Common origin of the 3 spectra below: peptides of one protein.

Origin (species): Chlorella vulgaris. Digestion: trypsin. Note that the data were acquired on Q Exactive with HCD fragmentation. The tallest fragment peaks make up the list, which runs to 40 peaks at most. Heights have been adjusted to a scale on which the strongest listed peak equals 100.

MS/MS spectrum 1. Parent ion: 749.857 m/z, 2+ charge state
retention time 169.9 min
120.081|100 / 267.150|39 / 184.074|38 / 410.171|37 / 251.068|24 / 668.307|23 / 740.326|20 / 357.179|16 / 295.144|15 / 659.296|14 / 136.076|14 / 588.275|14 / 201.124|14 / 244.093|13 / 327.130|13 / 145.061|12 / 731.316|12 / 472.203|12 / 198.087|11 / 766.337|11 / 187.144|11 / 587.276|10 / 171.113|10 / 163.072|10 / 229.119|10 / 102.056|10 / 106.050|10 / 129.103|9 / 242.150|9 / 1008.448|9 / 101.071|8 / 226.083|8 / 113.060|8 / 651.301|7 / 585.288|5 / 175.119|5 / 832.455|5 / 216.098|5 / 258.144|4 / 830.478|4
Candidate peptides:
1. FFDLQDLENTIGS: confident
Annotated peaks:
101.071,Q immonium
102.056,E immonium
106.050,y1
120.081,F immonium
145.061,y2-H2O
163.072,y2
171.113,int. IG
198.087,int. NT-H2O
201.124,int. DL-CO
216.098,int. NT
229.119,int. DL
242.150,int. LQ
244.093,int. QD
258.144,y3-H2O
267.150,a2
295.144,b2
357.179,int. DLQ
410.171,b3
472.203,int. DLQD
651.301,b5
766.337,b6
1008.448,b8

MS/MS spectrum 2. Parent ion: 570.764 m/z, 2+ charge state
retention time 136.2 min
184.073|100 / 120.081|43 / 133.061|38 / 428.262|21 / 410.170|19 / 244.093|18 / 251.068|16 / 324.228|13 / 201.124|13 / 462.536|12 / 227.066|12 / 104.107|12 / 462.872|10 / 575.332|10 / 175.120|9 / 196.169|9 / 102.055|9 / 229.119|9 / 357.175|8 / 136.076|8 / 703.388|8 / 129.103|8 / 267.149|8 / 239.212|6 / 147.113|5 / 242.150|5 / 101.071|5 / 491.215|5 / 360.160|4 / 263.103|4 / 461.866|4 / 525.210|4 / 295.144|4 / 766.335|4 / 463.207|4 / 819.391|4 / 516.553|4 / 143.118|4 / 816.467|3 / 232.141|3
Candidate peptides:
1. FFDLQDLEN: fairly confident
Annotated peaks:
101.071,Q immonium
102.055,E immonium
120.081,F immonium
133.061,y1
244.093,y2-H2O
267.149,a2
295.144,b2
357.175,y3-H2O
410.170,b3
766.335,b6

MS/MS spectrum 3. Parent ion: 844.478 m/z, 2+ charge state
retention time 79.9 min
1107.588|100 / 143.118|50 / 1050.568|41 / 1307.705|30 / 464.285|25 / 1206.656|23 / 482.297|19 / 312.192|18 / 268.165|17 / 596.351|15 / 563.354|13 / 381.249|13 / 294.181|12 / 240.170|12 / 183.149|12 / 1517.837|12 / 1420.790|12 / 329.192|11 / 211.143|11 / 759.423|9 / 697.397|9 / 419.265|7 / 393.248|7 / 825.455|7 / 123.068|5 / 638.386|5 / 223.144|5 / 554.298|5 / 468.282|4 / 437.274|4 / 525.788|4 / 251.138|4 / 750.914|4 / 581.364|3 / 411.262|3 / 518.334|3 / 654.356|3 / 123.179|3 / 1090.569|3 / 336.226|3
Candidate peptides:
1. (+57.02)-LPITVGPQQTPAVGPR: fairly confident
Annotated peaks:
143.118,a1
183.149,int. PI-CO
211.143,int. PI
240.170,a2
268.165,b2
294.181,int. PIT-H2O
312.192,int. PIT
329.192,y3
381.249,b3
411.262,int. PITV
464.285,b4-H2O
468.282,int. PITVG
482.297,b4
525.788,y10(2+)
554.298,y11(2+)
563.354,b5-H2O
581.364,b5
596.351,y6
638.386,b6
654.356,y13(2+)
697.397,y7
750.914,y15-NH3(2+)
759.423,y15(2+)
825.455,y8
1050.568,y10
1090.569,y11-NH3
1107.588,y11
1206.656,y12
1307.705,y13
1420.790,y14
1517.837,y15

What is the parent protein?
Uncharacterized protein (D9Q98_005915, A0A9D4Z115).

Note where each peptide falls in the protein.
FFDLQDLEN (42-50), FFDLQDLENTIGS (42-54), LPITVGPQQTPAVGPR (111-126).

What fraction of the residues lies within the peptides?
Sequence coverage is 22% (29 of 129 residues).